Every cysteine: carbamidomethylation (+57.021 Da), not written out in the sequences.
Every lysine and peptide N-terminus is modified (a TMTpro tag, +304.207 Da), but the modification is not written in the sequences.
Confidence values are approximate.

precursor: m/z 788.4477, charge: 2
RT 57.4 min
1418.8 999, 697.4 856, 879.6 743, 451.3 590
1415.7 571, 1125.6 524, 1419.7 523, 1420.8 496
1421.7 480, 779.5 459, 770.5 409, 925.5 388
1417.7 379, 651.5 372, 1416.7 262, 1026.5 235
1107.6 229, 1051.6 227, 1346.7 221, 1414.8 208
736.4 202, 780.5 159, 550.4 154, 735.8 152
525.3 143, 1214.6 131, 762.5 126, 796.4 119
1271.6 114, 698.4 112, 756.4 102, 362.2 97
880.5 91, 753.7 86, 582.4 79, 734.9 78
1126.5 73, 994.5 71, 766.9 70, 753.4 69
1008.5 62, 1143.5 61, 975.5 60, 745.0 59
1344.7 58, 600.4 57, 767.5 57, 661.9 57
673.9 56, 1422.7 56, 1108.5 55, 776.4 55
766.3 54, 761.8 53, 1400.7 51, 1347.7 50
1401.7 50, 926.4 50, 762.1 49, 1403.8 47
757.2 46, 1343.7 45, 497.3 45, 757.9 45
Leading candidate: GYGDVETVK
Assignment confidence: 99%
Other contenders: none
Chemical formula: C58[13C]14H116N12[15N]4O22 | Explained intensity: 49% | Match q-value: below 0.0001 | Source protein: 4-hydroxy-3-methylbut-2-enyl diphosphate reductase (ispH, A0A291QFA2) | Protein positions: 294-302 | Species: Streptomyces formicae
Assignments:
ion	m/z
y1	451.3
y2	550.4
y3	651.5
y4	780.5
y5	879.6
y6	994.5
y7	1051.6
y8	1214.6
b1	362.2
b2	525.3
b3	582.4
b4	697.4
b5	796.4
b6	925.5
b7	1026.5
b8	1125.6
y4-H2O	762.5
b7-H2O	1008.5
b8-H2O	1107.6
a2	497.3
precursor-H2O++	779.5
b4 isotope	698.4
y5 isotope	880.5
b6 isotope	926.4
b8-H2O isotope	1108.5
b8 isotope	1126.5

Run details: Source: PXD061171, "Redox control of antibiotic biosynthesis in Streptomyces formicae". Sample from Streptomyces formicae. The sample: material: whole-cell biomass; medium: SFM agar; time: 5 days growth. Enzymatic digestion was performed using trypsin. Measured on Orbitrap Eclipse (CID). Fragments were measured at unit resolution, so match them within 0.5 m/z.